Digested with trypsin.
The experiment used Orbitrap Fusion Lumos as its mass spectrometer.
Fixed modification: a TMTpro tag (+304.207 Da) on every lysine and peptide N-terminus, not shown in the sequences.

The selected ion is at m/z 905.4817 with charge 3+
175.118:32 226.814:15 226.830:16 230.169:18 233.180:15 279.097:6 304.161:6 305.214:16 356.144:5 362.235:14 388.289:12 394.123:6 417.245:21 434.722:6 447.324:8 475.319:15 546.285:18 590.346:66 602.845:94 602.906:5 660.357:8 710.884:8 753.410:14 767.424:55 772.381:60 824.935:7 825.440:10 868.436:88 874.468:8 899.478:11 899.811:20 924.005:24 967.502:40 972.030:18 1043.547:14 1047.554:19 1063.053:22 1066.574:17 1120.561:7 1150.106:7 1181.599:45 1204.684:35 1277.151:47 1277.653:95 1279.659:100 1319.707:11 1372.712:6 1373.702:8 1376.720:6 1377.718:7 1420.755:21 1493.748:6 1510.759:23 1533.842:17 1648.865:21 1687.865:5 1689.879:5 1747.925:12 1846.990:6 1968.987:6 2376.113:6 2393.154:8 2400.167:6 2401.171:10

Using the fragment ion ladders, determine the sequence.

The 3+ precursor ion, m/z 905.4817, has neutral mass 2713.423 Da.

Take water plus a proton (19.018) as the start and read the y series from the C-terminus:
y1 175.118: +156.100 = R
y2 304.161: +129.043 = E
y3 417.245: +113.084 = L/I
y4 546.285: +129.040 = E
y6 772.381: +226.096 = a gap that may be E + P (this step gives no order)
y7 1204.684: +432.303 = K(+304.21)
y8 1319.707: +115.023 = D
y9 1420.755: +101.048 = T
y10 1533.842: +113.087 = L/I
y11 1648.865: +115.023 = D
y12 1747.925: +99.060 = V
y13 1846.990: +99.065 = V
Final y -> MH+: 867.44 = a stretch of undetermined residues

The b-ion series, read from the N-terminus, with a start of 1.007 (one proton):
b1 362.235: +361.228 = G with the terminal +304.21
b2 475.319: +113.084 = L/I
b3 590.346: +115.027 = D
b4 753.410: +163.064 = Y
b5 868.436: +115.026 = D
b6 967.502: +99.066 = V
b7 1066.574: +99.072 = V
b8 1181.599: +115.025 = D
b? 1510.759: +329.160 = a stretch of undetermined residues

Together the steps give GLDYDVVDLTDK<gap 226.096>ELER, with each open stretch written as its mass. Any L could be I.

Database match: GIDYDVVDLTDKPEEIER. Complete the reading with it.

The gap of 226.096 is PE, calculated 226.095.
Calculated mass 2713.431 Da; observed 2713.423 Da.

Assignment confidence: confident, 99%
Annotated peaks:
175.118 y1
304.161 y2
417.245 y3
546.285 y4
772.381 y6
1204.684 y7
602.845 y7^2
1319.707 y8
660.357 y8^2
1420.755 y9
710.884 y9^2
1533.842 y10
767.424 y10^2
1648.865 y11
824.935 y11^2
1747.925 y12
874.468 y12^2
1846.990 y13
924.005 y13^2
1063.053 y15^2
1120.561 y16^2
362.235 b1
475.319 b2
590.346 b3
753.410 b4
868.436 b5
967.502 b6
1066.574 b7
1181.599 b8
1510.759 b11
972.030 b12^2
1377.718 b10-18
447.324 a2
899.478 precursor-18^3
899.811 precursor-17^3
279.097 DY internal
356.144 PEE internal
394.123 DYD internal
305.214 cleaved tag
825.440 y11^2 isotope